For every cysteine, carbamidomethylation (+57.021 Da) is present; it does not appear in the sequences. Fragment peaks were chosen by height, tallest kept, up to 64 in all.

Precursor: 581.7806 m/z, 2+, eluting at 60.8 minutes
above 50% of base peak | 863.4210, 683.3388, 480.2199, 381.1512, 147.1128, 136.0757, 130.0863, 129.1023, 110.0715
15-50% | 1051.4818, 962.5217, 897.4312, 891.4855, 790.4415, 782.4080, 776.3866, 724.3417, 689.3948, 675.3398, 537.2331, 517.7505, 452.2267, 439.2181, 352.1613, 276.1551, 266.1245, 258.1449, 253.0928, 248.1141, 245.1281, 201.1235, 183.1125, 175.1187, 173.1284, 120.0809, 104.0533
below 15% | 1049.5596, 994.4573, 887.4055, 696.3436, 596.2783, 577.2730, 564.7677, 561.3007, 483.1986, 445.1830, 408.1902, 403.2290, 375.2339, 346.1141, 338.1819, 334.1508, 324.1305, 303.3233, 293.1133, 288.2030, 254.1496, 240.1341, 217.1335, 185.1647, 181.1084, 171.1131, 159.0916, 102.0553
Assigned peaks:
- 136.0757: immonium Y
- 110.0715: immonium H
- 381.1512: b4
- 129.1023: y1-H2O
- 683.3388: y5
- 480.2199: b5
- 147.1128: y1
- 130.0863: y1-NH3
- 258.1449: y2-H2O
- 517.7505: y8++
- 253.0928: HD internal
- 439.2181: y3
- 248.1141: b3-H2O
- 266.1245: b3
- 245.1281: PF internal
- 897.4312: y7
- 452.2267: a5
- 120.0809: immonium F
- 537.2331: PFYE internal
- 782.4080: y6
- 352.1613: HDV internal
- 276.1551: y2
- 724.3417: b7
- 102.0553: immonium E
- 408.1902: PFY internal
- 217.1335: PF-CO internal
- 577.2730: b6
- 293.1133: YE internal
- 887.4055: b8
- 696.3436: a7
- 324.1305: AHD internal
Peptide call: GAHDVPFYEK, probability 99%
PTMs: none | Molecular formula: C54H75N13O16 | Monoisotopic mass: 1161.5455 Da | Explained intensity: 67% | Precursor neutral mass: 1161.547 Da | Order not fixed by the main ion series: G1-A2

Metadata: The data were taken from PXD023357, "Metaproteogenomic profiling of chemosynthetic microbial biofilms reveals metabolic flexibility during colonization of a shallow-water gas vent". Experimental condition: organism: microbial mat metagenome (Epsilon- and Gammaproteobacteria); material: filamentous microbial biofilm; setting: shallow-water marine gas vent, about 3 m depth; extract: total protein, Laemmli buffer and urea, in-gel trypsin digest; method: label-free nanoLC-MS/MS, C18, Q Exactive HF, data-dependent acquisition. Peptides were produced with trypsin as the protease.